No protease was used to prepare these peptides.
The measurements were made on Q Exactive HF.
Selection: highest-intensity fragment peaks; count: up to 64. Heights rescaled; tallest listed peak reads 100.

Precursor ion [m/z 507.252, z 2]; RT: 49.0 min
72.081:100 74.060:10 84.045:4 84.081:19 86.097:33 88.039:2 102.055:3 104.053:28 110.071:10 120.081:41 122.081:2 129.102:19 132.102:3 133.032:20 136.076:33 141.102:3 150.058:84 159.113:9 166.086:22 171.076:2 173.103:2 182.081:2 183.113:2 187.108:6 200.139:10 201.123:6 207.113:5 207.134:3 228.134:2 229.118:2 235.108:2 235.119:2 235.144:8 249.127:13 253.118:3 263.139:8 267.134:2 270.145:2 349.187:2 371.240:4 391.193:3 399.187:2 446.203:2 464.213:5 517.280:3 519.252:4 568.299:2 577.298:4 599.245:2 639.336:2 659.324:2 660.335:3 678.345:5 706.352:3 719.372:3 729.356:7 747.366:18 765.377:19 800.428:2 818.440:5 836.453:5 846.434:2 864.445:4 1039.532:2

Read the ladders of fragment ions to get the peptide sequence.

With m/z 507.252 and charge 2+, the precursor has a neutral mass of 1012.489 Da.

b ions in order from the N-terminus, measured from a proton (1.007):
b? 349.187: +348.180 = a stretch that the mass alone does not identify
b? 464.213: +115.026 = D
b? 577.298: +113.085 = L/I
b? 678.345: +101.047 = T
b? 765.377: +87.032 = S
b? 864.445: +99.068 = V
Last b ion to MH+ minus water: 131.04 = M

What the steps support is (348.180 Da)DLTSVM; they leave the rest open. Read L as L or I.

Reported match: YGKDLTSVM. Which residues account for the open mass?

YGK weighs 348.180, for the gap of 348.180.
Its calculated mass is 1012.490 Da, and the precursor gives 1012.489.

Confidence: 99%
Explained peaks:
m/z 72.081: imm(V)
m/z 74.060: imm(T)
m/z 84.081: imm(K-NH3)
m/z 86.097: imm(L/I)
m/z 88.039: imm(D)
m/z 104.053: imm(M)
m/z 136.076: imm(Y)
m/z 150.058: y1
m/z 159.113: int(SV-CO)
m/z 187.108: int(SV)
m/z 201.123: int(DL-CO)
m/z 229.118: int(DL)
m/z 249.127: y2
m/z 349.187: b3
m/z 446.203: b4-H2O
m/z 464.213: b4
m/z 577.298: b5
m/z 660.335: b6-H2O
m/z 678.345: b6
m/z 747.366: b7-H2O
m/z 765.377: b7
m/z 836.453: a8
m/z 846.434: b8-H2O
m/z 864.445: b8